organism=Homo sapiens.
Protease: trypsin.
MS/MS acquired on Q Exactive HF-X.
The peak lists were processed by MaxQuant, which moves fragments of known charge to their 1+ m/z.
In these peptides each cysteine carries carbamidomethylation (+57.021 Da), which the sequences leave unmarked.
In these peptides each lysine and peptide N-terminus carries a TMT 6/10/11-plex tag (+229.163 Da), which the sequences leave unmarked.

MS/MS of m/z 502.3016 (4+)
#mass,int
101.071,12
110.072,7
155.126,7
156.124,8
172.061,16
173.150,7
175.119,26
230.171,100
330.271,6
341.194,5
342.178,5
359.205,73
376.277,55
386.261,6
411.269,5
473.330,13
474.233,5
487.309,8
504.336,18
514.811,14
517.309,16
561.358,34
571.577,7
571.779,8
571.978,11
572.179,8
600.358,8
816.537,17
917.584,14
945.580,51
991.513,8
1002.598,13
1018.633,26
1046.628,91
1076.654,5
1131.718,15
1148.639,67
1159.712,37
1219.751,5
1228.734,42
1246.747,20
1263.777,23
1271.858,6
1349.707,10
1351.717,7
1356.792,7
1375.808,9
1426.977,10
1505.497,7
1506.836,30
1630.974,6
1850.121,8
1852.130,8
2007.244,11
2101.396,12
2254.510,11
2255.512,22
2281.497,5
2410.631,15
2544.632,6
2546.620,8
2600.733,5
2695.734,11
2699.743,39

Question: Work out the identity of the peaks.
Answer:
376.277	y1
504.336	y2
561.358	y3
816.537	b3
945.580	b4
1046.628	b5
1159.712	b6
1246.747	b7
487.309	y2-17
514.811	b5-18^2
1228.734	b7-18
1356.792	b8-18
917.584	a4
1018.633	a5
1131.718	a6
101.071	immonium Q
230.171	whole tag

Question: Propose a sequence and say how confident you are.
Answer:
1) KTQETLSQAGQK (near certain, 99%)

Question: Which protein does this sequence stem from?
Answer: Tumor protein D54 (TPD52L2, O43399), residues 128 to 139.

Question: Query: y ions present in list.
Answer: y1, y2 and y3.

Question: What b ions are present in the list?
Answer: b3, b4, b5, b6 and b7.

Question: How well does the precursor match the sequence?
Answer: Using the theoretical m/z of 502.3017, one obtains an error of -0.2 ppm.